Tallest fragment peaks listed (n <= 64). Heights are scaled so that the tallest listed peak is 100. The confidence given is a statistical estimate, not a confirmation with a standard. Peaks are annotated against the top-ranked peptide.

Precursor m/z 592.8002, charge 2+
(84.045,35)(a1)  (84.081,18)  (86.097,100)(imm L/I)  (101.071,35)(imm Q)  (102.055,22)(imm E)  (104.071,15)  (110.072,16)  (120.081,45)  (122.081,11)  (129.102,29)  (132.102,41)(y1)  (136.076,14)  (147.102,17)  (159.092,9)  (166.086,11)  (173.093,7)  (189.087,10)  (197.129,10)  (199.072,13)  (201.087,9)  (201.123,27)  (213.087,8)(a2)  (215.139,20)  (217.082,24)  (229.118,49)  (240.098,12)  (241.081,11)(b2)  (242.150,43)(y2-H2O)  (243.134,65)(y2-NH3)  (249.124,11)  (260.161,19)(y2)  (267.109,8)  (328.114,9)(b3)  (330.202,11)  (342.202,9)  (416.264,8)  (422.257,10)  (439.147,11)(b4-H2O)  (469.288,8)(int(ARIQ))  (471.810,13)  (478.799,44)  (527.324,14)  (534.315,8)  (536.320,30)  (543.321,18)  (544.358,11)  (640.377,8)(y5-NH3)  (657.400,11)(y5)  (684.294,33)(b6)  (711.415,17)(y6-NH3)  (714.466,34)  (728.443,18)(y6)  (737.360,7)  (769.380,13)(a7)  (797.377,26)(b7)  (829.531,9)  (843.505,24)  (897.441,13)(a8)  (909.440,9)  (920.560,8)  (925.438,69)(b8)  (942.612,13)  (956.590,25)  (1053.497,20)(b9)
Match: [Gln->pyro-Glu]-QESEARIQQL - confident, 99%
Formula: C49H81N15O19
Mass error: +2.1 ppm
Intensity explained: 48%
Cleavages seen: 8 of 9
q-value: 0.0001
Protein's organism: Homo sapiens

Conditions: The sample derives from Homo sapiens. Recorded for this sample: strain: HMy2.C1R transfected with HLA-B*40:02; material: B lymphoblastoid cells; extract: HLA class I-bound peptides (W6/32 immunoaffinity, acid elution). No protease step here; the peptides were measured undigested. Fragment spectra were generated by HCD and measured on Q Exactive.